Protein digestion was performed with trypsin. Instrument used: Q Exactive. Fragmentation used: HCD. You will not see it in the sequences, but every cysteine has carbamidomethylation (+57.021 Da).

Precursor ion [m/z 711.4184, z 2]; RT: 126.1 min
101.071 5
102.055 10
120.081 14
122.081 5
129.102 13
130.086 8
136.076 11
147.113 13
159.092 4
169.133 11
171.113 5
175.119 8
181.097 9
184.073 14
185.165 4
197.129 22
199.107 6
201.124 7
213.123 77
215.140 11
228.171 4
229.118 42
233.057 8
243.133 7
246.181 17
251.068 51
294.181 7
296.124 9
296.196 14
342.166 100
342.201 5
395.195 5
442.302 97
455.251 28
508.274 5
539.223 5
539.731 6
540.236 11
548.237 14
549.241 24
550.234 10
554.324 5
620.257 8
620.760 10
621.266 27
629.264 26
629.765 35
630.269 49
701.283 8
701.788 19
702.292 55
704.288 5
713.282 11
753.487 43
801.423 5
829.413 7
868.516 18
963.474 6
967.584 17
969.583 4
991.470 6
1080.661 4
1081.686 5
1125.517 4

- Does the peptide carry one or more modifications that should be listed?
  Yes, specifically acetylation on the N-terminus.

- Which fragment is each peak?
  * 102.055 = immonium E
* 129.102 = y1-H2O
* 130.086 = y1-NH3
* 147.113 = y1
* 213.123 = b2
* 228.171 = y2-H2O
* 246.181 = y2
* 296.196 = PVV internal
* 342.166 = b3
* 342.201 = VEI internal
* 442.302 = y4
* 455.251 = b4
* 554.324 = b5
* 753.487 = y7
* 868.516 = y8
* 967.584 = y9
* 1080.661 = y10

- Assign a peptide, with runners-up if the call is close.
  - [Acetyl]-AVEIVDPTIPVVK	0.99